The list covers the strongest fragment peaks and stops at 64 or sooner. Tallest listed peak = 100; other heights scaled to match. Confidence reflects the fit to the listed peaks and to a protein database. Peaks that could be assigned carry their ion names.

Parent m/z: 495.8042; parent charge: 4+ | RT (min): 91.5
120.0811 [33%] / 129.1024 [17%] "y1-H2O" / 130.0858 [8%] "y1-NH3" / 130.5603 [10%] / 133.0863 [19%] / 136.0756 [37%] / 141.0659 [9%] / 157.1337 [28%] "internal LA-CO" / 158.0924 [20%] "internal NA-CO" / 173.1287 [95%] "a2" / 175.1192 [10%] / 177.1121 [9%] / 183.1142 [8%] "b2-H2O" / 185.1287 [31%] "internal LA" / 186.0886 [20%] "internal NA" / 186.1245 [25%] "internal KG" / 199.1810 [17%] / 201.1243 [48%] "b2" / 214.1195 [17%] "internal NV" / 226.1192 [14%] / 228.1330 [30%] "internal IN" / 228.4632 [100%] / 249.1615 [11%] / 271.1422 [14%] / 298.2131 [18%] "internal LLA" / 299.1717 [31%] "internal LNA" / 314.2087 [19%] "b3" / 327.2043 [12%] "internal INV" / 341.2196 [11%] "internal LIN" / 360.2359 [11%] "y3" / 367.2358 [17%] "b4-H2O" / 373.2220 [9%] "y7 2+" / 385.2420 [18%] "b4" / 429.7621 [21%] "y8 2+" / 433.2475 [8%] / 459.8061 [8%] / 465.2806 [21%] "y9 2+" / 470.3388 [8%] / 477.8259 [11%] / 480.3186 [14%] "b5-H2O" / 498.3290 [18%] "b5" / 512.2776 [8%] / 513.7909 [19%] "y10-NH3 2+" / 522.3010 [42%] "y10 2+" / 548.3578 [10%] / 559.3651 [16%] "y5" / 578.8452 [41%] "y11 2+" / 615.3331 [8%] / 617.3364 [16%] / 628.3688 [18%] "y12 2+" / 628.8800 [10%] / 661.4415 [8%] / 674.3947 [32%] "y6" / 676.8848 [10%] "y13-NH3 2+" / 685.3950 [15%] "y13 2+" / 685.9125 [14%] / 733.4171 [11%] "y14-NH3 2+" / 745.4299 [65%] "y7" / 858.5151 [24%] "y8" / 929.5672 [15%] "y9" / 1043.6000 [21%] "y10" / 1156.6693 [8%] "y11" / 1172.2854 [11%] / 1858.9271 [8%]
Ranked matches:
1. SLLALINVLNALADAKGRK (confident)
Theoretical neutral mass: 1979.1891 Da
Precursor mass error: -0.7 ppm
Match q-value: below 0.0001
Source protein: Kinesin-like protein KIF18B (KIF18B, Q86Y91)
Residues: 280-298
Organism: Homo sapiens
Precursor neutral mass: 1979.188 Da

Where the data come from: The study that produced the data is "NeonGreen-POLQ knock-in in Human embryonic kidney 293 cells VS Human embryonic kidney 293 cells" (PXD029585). organism=Homo sapiens. Experimental condition: strain: HEK-293T; material: nuclear extract; extract: mNeonGreen-Trap immunoprecipitation. Protein digestion was performed with trypsin. Instrument and fragmentation method: Orbitrap Exploris 480, HCD.